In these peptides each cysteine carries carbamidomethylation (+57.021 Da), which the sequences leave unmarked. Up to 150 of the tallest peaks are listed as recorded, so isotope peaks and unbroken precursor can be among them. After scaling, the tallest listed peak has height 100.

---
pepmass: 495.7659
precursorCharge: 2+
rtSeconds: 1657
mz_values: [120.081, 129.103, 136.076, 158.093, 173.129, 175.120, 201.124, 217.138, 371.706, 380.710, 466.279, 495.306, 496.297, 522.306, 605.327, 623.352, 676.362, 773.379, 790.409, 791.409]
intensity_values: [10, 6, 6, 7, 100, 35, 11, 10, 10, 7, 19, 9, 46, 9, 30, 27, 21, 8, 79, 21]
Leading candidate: SINATTLDR
Certainty: 99%
Mass error: +3.1 ppm
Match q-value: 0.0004
From protein: NLP/P60 family protein (BruAb1_2152, Q57A87)
Location: 2-10
Measured neutral mass: 989.517 Da
Residues the ladder does not order: S1-I2, T5-D8
Annotated peaks: 158.09 y(1)-NH3+; 173.13 a(2)+; 175.12 y(1)+; 201.12 b(2)+; 605.33 y(5)+; 676.36 y(6)+; 773.38 y(7)-NH3+; 790.41 y(7)+; 791.41 y(7)+ iso1

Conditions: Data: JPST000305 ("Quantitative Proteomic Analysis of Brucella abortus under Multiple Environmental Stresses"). The biological material was derived from Brucella abortus. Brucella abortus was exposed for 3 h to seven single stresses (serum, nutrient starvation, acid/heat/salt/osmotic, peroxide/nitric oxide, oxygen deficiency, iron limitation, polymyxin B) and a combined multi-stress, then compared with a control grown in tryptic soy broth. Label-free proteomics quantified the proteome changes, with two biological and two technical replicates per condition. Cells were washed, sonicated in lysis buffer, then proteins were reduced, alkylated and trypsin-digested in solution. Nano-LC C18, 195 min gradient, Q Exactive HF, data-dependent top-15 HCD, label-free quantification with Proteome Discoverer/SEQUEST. Experimental condition: strain: 104-M; material: cells. Protein digestion was performed with trypsin.